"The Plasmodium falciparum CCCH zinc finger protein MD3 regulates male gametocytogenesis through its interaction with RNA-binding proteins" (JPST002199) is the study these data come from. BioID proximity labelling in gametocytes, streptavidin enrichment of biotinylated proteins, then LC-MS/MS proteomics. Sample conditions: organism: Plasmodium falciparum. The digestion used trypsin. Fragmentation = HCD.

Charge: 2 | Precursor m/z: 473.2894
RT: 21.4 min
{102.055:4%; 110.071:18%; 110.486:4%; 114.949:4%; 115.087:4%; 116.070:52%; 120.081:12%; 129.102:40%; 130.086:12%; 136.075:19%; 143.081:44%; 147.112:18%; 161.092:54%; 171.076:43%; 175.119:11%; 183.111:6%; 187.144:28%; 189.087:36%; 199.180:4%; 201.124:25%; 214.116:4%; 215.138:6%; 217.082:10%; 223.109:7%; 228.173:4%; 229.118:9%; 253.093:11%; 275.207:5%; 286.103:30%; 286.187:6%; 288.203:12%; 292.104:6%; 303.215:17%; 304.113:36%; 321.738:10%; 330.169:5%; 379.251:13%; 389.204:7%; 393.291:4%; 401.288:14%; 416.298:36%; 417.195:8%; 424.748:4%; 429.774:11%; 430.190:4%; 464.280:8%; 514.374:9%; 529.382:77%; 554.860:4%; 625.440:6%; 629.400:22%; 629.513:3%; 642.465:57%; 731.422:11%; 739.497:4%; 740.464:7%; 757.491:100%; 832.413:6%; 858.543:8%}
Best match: STDLLIRK (secure)
PTMs: none; Theoretical neutral mass: 944.5655 Da; Precursor mass error: -1.3 ppm; Intensity explained: 66%; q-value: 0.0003; Measured neutral mass: 944.564 Da; Order taken from the database: none
Fragment matches: 147.112 [y1], 303.215 [y2], 416.298 [y3], 529.382 [y4], 642.465 [y5], 321.738 [y5++], 757.491 [y6], 379.251 [y6++], 858.543 [y7], 429.774 [y7++], 189.087 [b2], 304.113 [b3], 417.195 [b4], 129.102 [y1-H2O], 130.086 [y1-NH3], 286.187 [y2-NH3], 625.440 [y5-NH3], 740.464 [y6-NH3], 171.076 [b2-H2O], 286.103 [b3-H2O], 161.092 [a2], 389.204 [a4], 464.280 [prec-H2O++], 201.124 [DL-CO internal], 217.082 [TD internal], 229.118 [DL internal]